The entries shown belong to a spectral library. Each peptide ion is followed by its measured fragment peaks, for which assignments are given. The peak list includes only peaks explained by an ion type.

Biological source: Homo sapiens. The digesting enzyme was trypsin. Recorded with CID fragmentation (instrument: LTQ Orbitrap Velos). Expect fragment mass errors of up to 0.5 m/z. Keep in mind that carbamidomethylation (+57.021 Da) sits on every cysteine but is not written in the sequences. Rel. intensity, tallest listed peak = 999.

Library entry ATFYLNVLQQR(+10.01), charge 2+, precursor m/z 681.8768
313.28, 138 "y2" | 424.25, 124 "y3-NH3" | 441.24, 496 "y3" | 442.17, 106 "y3 isotope" | 455.21, 101 "a4" |
537.30, 115 "y4-NH3" | 554.29, 999 "y4" | 555.25, 173 "y4 isotope" | 578.33, 213 "b5-H2O" | 596.18, 305 "b5 or y9 2+" |
646.33, 140 "y10 2+" | 653.39, 313 "y5" | 767.45, 841 "y6" | 768.40, 226 "y6 isotope" | 791.36, 174 "b7-H2O" |
809.44, 201 "b7" | 810.39, 95 "b7 isotope" | 863.52, 102 "y7-NH3" | 880.55, 467 "y7" | 881.59, 160 "y7 isotope" |
1043.52, 162 "y8"
P(correct): 0.99

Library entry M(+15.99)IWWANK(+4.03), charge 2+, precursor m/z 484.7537
233.16, 360 "a2" | 261.19, 136 "b2" | 265.27, 61 "y2" | 336.28, 122 "y3" | 429.31, 47 "b3-H2O" |
447.19, 297 "b3" | 448.15, 114 "b3 isotope" | 522.24, 449 "y4" | 523.23, 129 "y4 isotope" | 633.26, 82 "b4" |
704.32, 91 "b5" | 708.35, 999 "y5" | 709.38, 351 "y5 isotope"
P(correct): 0.95

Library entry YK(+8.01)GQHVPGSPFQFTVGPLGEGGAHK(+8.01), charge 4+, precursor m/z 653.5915
361.31, 123 "b6 2+" | 465.85, 358 "y10 2+" | 477.22, 120 "y5" | 565.83, 110 "y12 2+" | 622.25, 190 "b5" |
623.23, 103 "b5 isotope" | 663.33, 189 "y7" | 664.28, 104 "y7 isotope" | 668.05, 202 "b12 2+" | 703.38, 92 "y14 2+ or b6-H2O" |
721.34, 666 "b6" | 722.33, 224 "b6 isotope" | 776.35, 186 "y8" | 777.44, 102 "y8 isotope" | 791.99, 212 "b14 2+" |
825.61, 170 "y16 2+" | 841.58, 136 "b15 2+" | 873.35, 330 "y9" | 874.42, 144 "y9 isotope" | 930.41, 339 "y10" |
931.38, 249 "y10 isotope" | 946.11, 999 "y19 2+" | 962.39, 99 "b9"
P(correct): 0.99

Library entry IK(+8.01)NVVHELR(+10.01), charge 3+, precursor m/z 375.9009
250.26, 40 "b2" | 282.79, 167 "y4 2+" | 298.29, 162 "y2" | 332.30, 265 "y5 2+" | 350.07, 112 "b6 2+" |
427.29, 223 "y3" | 429.97, 105 "y7-H2O 2+" | 438.63, 588 "y7 2+" | 506.80, 999 "y8 2+" | 564.22, 306 "y4" |
565.23, 92 "y4 isotope" | 663.34, 233 "y5" | 664.33, 66 "y5 isotope"
P(correct): 0.99